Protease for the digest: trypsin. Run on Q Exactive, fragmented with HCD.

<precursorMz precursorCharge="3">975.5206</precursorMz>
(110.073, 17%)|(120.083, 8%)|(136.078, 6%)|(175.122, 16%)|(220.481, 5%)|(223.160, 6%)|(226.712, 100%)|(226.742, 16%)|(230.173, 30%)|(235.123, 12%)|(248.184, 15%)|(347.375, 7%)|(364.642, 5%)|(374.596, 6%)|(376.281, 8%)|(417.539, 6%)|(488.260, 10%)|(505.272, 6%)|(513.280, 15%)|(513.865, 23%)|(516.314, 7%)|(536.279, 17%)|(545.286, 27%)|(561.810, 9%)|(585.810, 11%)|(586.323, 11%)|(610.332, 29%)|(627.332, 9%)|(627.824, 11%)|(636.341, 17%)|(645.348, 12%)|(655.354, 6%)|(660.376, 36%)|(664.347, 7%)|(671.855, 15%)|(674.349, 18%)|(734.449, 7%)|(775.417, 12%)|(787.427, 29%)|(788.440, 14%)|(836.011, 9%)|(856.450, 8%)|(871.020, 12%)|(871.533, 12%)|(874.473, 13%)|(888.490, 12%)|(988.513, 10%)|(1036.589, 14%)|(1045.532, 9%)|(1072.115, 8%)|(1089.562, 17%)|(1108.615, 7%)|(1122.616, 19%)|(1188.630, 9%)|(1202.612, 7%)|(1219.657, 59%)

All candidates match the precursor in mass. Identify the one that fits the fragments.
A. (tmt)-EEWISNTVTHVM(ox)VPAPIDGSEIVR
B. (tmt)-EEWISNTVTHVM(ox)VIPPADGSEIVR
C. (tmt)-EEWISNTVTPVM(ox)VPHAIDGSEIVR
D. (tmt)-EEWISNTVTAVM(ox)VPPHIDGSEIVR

The answer is D, (tmt)-EEWISNTVTAVM(ox)VPPHIDGSEIVR. The counts of b and y ions that match are 12 for A, 11 for B, 12 for C and 17 for D.

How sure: firm, 99%
Explained peaks: 175.12 (y1 +R); 516.31 (y4 +EIV); 660.38 (y6 +GS); 775.42 (y7 +D); 888.49 (y8 +I); 513.28 (y9(2+) +H); 1122.62 (y10 +P); 561.81 (y10(2+)); 1219.66 (y11 +P); 610.33 (y11(2+)); 488.26 (b2 +(tmt)-EE); 674.35 (b3 +W); 787.43 (b4 +I); 874.47 (b5 +S); 988.51 (b6 +N); 1089.56 (b7 +T); 1188.63 (b8 +V); 586.32 (y5-NH3); 1202.61 (y11-NH3); 856.45 (b5-H2O); 235.12 (int. PH); 110.07 (immonium H); 230.17 (whole tag); 788.44 (b4 isotope)